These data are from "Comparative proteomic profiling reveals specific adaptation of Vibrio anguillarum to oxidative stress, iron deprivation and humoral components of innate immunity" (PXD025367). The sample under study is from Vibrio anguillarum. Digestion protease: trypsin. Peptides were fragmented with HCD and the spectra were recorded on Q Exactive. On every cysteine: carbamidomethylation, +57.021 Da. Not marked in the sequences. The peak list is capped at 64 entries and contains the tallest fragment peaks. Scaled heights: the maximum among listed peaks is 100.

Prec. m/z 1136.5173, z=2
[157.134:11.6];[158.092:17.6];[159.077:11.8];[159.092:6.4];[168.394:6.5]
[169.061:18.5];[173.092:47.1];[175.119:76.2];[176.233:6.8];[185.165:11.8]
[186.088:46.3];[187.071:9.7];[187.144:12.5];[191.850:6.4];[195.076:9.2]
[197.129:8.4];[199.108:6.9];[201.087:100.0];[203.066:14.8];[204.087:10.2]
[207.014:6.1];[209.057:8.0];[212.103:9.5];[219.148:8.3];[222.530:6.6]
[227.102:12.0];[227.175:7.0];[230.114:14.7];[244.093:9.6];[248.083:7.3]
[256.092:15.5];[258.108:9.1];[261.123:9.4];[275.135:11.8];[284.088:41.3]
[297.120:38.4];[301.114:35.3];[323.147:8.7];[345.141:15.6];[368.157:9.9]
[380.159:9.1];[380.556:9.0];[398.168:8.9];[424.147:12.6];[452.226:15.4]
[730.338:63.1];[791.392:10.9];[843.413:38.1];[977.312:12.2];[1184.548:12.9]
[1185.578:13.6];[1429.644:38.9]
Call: AEGQDSAAIEDGDAVIFMNYR
How sure: fairly confident, 90%
Modifications: none
Elemental formula: C96H146N26O36S
Theoretical neutral mass: 2271.0114 Da
Precursor error: +3.8 ppm
Backbone bonds with an ion: 8 of 20
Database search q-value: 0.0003
Observed mass: 2271.020 Da
Matched peaks:
m/z 175.119: y1
m/z 452.226: y3
m/z 730.338: y5
m/z 843.413: y6
m/z 1185.578: y10
m/z 1429.644: y12
m/z 201.087: b2
m/z 258.108: b3
m/z 158.092: y1-NH3
m/z 368.157: b4-H2O
m/z 173.092: a2
m/z 230.114: a3
m/z 159.077: internal SA
m/z 169.061: internal EG-H2O
m/z 186.088: internal GQ
m/z 187.071: internal EG
m/z 203.066: internal DS
m/z 244.093: internal QD
m/z 301.114: internal GQD
m/z 345.141: internal DSAA